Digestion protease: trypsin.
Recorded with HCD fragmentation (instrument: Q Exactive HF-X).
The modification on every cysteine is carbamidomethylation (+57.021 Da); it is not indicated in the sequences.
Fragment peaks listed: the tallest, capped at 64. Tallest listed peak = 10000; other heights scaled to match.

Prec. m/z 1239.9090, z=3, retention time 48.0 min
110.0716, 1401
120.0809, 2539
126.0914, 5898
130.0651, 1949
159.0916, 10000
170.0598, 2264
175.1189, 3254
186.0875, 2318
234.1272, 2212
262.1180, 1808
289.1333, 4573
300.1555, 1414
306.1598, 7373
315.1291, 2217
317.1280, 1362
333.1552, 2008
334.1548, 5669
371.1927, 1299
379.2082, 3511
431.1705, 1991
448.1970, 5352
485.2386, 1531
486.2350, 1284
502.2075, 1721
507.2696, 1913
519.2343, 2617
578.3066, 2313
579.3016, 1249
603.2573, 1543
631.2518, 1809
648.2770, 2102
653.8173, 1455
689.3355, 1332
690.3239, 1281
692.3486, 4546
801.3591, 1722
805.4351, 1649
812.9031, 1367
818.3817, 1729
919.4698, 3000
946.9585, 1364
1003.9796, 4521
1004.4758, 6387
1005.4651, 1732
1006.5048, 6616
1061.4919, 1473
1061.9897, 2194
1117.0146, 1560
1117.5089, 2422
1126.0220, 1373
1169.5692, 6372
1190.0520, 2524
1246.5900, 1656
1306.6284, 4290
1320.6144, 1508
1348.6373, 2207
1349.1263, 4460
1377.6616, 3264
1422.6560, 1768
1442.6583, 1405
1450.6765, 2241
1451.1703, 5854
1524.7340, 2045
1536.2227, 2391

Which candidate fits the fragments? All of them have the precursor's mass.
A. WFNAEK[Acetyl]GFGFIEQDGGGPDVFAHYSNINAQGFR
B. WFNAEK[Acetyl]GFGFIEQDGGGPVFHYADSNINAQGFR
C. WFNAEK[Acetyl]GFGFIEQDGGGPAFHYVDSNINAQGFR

Which one? A, WFNAEK[Acetyl]GFGFIEQDGGGPDVFAHYSNINAQGFR.

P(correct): 0.99
Interpreted peaks: 175.1189: y1, 379.2082: y3, 507.2696: y4, 578.3066: y5, 692.3486: y6, 805.4351: y7, 919.4698: y8, 1006.5048: y9, 1169.5692: y10, 1306.6284: y11, 653.8173: y11++, 1377.6616: y12, 689.3355: y12++, 1524.7340: y13, 946.9585: y17++, 1003.9796: y19++, 1061.4919: y20++, 1190.0520: y22++, 1246.5900: y23++, 1348.6373: y25++, 1450.6765: y27++, 334.1548: b2, 448.1970: b3, 519.2343: b4, 648.2770: b5, 818.3817: b6, 1117.0146: y21-NH3++, 431.1705: b3-NH3, 502.2075: b4-NH3, 631.2518: b5-NH3, 801.3591: b6-NH3, 306.1598: a2, 186.0875: internal-NA, 262.1180: internal-FN, 300.1555: internal-EK[Acetyl], 315.1291: internal-NAE, 333.1552: internal-FNA, 371.1927: internal-AEK[Acetyl], 485.2386: internal-NAEK[Acetyl], 110.0716: H immonium, 120.0809: F immonium, 126.0914: K(ac)-NH3 immonium, 159.0916: W immonium, 1004.4758: y19++ iso1, 1061.9897: y20++ iso1, 1117.5089: y21-NH3++ iso1, 1451.1703: y27++ iso1